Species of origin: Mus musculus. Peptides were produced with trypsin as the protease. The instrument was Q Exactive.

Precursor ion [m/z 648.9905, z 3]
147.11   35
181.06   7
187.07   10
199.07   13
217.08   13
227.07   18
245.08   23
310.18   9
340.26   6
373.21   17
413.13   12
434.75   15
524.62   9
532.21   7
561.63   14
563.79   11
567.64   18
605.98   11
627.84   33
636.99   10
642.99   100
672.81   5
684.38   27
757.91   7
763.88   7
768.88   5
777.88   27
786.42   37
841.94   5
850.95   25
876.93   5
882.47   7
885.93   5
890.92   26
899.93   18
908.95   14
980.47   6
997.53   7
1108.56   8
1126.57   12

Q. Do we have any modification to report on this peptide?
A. No, none.

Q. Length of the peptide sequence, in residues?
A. 16 residues.

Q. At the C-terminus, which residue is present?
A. It is lysine (K).

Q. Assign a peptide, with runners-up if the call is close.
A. EDEGFIKEEERPLPEK, very high

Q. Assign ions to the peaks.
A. y1 = 147.11; int(EG) = 187.07; a2 = 217.08; b2-H2O = 227.07; b2 = 245.08; y3 = 373.21; b4-H2O = 413.13; y7^2 = 434.75; y9^2 = 563.79; y14^3 = 567.64; y15^3 = 605.98; y10^2 = 627.84; p-H2O^3 = 642.99; b11-H2O^2 = 672.81; y11^2 = 684.38; y12^2 = 757.91; b13-H2O^2 = 777.88; y13^2 = 786.42; y14-H2O^2 = 841.94; y14^2 = 850.95; b15-H2O^2 = 890.92; b15^2 = 899.93; y8 = 997.53; y9-H2O = 1108.56; y9 = 1126.57